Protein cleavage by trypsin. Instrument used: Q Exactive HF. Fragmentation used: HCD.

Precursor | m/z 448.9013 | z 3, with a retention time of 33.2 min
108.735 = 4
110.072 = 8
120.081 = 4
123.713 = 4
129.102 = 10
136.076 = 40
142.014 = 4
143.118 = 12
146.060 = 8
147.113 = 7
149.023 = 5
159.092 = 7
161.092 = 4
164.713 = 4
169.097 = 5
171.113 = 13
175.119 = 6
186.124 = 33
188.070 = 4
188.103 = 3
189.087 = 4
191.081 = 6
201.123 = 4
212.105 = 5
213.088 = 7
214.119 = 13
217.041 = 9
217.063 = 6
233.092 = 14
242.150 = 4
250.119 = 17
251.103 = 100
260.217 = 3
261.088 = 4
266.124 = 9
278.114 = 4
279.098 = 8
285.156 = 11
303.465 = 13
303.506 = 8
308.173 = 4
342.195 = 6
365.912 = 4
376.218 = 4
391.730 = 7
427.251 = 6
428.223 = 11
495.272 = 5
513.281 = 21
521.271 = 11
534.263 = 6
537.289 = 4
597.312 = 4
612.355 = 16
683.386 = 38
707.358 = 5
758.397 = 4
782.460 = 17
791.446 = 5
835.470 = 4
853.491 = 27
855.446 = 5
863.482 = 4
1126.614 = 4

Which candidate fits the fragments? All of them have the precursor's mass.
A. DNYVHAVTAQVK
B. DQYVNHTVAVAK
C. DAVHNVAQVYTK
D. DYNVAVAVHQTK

Candidate D: DYNVAVAVHQTK.

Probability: 0.99
Identified fragments:
  110.072 imm. H
  129.102 y1-H2O
  136.076 imm. Y
  143.118 internal-VA-CO
  147.113 y1
  171.113 internal-VA
  186.124 internal-NV-CO
  214.119 internal-NV
  242.150 internal-AVA
  250.119 internal-YN-CO
  251.103 a2
  261.088 b2-H2O
  266.124 internal-HQ
  278.114 internal-YN
  279.098 b2
  285.156 internal-NVA
  308.173 internal-AVH
  342.195 y6++
  376.218 y3
  391.730 y7++
  427.251 y8++
  495.272 y4-H2O
  513.281 y4
  612.355 y5
  683.386 y6
  782.460 y7
  835.470 y8-H2O
  853.491 y8